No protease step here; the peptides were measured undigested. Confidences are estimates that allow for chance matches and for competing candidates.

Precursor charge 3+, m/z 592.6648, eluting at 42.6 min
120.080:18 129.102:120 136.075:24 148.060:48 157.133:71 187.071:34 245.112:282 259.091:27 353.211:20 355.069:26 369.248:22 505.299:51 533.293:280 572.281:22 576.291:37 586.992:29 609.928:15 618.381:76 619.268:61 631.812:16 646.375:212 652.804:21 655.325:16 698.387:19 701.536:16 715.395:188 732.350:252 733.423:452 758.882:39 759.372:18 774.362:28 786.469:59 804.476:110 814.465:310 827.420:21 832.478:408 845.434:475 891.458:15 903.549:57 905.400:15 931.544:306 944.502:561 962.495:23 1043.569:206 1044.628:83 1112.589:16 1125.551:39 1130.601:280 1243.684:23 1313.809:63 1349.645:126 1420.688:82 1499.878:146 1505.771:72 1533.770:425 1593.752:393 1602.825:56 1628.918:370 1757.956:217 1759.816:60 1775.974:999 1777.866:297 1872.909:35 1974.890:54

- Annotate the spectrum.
  148.06 → y1 +E
619.27 → y5
732.35 → y6 +L
845.43 → y7 +L
944.50 → y8 +V
1043.57 → y9 +V
1130.60 → y10 +S
1243.68 → y11 +L
533.29 → b5
646.38 → b6 +L
832.48 → b8 +SV
931.54 → b9 +V
1044.63 → b10 +L
1313.81 → b12 +LR
1499.88 → b14 +GE
1628.92 → b15 +E
259.09 → y2-18
827.42 → y7-18
1112.59 → y10-18
715.40 → b7-18
814.47 → b8-18
505.30 → a5
618.38 → a6
804.48 → a8
903.55 → a9
586.99 → p-17^3
1775.97 → p
187.07 → int(GE)

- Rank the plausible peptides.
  {"APRAHLSVVLLRGEEE": "confident, 99%"}
Likely interfering peptide: AISHYAMMKKMQLPE/3 at m/z 593.30, with y2 245.11, b5 572.28, b7 774.36, b8 905.40, b12 1420.69, b13 1533.77, y13 1593.75